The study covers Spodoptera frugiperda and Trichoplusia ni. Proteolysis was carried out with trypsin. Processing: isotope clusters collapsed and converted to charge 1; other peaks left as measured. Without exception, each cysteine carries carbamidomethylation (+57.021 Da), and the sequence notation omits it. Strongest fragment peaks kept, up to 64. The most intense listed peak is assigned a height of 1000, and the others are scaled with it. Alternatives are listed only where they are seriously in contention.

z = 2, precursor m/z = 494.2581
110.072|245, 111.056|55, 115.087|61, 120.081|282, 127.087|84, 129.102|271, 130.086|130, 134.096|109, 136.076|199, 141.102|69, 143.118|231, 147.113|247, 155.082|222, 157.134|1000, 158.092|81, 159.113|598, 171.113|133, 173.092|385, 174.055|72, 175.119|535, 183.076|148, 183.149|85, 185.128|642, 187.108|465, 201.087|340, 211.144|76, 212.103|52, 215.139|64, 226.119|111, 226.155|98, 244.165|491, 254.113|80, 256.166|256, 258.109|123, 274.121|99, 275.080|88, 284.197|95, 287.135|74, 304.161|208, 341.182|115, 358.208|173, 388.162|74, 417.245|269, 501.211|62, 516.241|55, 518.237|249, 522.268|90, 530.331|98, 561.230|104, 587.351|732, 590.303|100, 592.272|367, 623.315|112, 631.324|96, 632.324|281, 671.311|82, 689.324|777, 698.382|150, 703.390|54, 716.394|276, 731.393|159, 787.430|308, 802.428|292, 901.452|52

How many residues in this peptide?
Length: 9 residues.

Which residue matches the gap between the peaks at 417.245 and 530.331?
Here the gap is 113.086, a match for leucine or isoleucine (L/I) with its residue mass of 113.084.

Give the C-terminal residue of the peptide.
It is arginine (R).

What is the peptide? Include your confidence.
EAAEGLLER
Match confidence: 99%
Not ruled out: none close

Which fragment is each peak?
- y1-NH3, 158.09
- a2, 173.09
- y1, 175.12
- b2-H2O, 183.08
- b2, 201.09
- b3-H2O, 254.11
- internal AEG, 258.11
- internal GLL, 284.20
- y2-NH3, 287.14
- y2, 304.16
- y3, 417.25
- y4, 530.33
- y5, 587.35
- y6-H2O, 698.38
- y6, 716.39
- y7, 787.43

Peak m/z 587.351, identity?
m/z 587.351 is due to y5, that is, the last 5 residues (GLLER), charge 1+.

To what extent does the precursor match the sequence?
The theoretical m/z is 494.2589, which gives an error of -1.6 ppm.

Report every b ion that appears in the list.
b2.

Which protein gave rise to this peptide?
Serine/threonine-protein kinase TOR (SFRICE_000979, A0A2H1WT31, Spodoptera frugiperda), residues 1381 to 1389; the same sequence is also encoded elsewhere (other genes: 2).